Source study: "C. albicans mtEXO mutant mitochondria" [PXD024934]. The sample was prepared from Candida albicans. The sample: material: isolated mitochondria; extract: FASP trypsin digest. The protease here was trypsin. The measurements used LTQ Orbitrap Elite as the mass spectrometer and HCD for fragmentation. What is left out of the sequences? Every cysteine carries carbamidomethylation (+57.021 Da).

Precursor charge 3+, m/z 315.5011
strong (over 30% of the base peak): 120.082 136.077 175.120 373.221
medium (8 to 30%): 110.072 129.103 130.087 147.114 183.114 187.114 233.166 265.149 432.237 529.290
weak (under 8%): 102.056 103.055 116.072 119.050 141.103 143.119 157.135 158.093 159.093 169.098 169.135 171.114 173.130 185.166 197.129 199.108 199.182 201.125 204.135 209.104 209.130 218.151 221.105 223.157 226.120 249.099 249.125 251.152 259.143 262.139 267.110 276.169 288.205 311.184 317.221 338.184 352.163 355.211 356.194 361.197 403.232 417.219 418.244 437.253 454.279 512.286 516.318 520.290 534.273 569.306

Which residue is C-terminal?
Lysine (K)

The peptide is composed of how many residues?
Length: 8 residues.

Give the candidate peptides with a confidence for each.
EVFDVHAK (0.99)

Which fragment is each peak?
imm. F (120.082), imm. H (110.072), y1-18 (129.103), y1 (147.114), y1-17 (130.087), y3 (355.211), y5 (569.306), internal DVH (352.163), a2 (201.125), y3-17 (338.184), a1 (102.056), y4 (454.279), y2 (218.151), y4-17 (437.253)

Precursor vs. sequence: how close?
Theory gives m/z 315.4994; the error is then +5.4 ppm.

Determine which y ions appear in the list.
y1, y2, y3, y4 and y5.

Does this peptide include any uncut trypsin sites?
Zero missed sites.

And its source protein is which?
Protein SEY1 (SEY1, Q9C0L9), residues 399 to 406.